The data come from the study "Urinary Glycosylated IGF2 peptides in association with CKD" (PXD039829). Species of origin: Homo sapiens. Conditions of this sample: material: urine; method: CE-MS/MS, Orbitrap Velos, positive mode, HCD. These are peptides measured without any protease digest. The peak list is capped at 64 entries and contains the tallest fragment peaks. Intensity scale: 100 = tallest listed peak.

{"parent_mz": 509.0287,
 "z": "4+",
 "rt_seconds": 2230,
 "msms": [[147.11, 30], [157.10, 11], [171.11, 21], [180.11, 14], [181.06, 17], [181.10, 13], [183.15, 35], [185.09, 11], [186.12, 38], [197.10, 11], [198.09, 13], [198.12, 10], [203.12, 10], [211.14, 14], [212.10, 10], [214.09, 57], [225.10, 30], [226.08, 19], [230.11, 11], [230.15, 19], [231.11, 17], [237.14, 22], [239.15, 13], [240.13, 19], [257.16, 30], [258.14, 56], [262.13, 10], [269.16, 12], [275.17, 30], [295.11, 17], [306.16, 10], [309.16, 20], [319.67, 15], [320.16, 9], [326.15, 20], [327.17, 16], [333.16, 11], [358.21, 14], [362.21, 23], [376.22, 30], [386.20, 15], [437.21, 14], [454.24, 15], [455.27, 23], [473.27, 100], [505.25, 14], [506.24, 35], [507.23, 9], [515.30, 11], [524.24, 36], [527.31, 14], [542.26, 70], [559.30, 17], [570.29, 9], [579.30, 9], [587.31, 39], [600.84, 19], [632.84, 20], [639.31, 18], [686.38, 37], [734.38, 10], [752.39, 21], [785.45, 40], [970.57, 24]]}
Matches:
1) QNTKSPLFM[+15.9949]GKVVNPTQK (99%)
Calculated monoisotopic mass: 2032.0775 Da
Mass error: +4.0 ppm
Share of listed intensity explained: 68%
Backbone bonds with an ion: 10 of 17
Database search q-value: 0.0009
From protein: Alpha-1-antitrypsin (SERPINA1, P01009)
Order taken from the database: Q1-L7, G10-K11
Fragment assignments: 147.11: y1, 157.10: int(SP-CO), 183.15: int(PL-CO), 185.09: int(SP), 186.12: int(GK), 211.14: int(PL), 212.10: int(NP), 225.10: b2-H2O, 226.08: b2-NH3, 230.11: int(TQ), 230.15: int(TK), 237.14: y4++, 257.16: y2-H2O, 258.14: y2-NH3, 275.17: y2, 295.11: int(FM[+15.9949]), 309.16: int(PTQ-H2O), 319.67: b6-H2O++, 326.15: b3-H2O, 327.17: int(PTQ), 333.16: int(M[+15.9949]GK), 358.21: y3-H2O, 376.22: y3, 454.24: b4-H2O, 473.27: y4, 505.25: int(PLFM[+15.9949]), 527.31: y10-CH4SO++, 542.26: b5-NH3, 559.30: y10++, 570.29: y5-NH3, 587.31: y5, 600.84: y11-CH4SO++, 632.84: y11++, 639.31: b6-NH3, 686.38: y6, 752.39: b7-NH3, 785.45: y7, 970.57: y9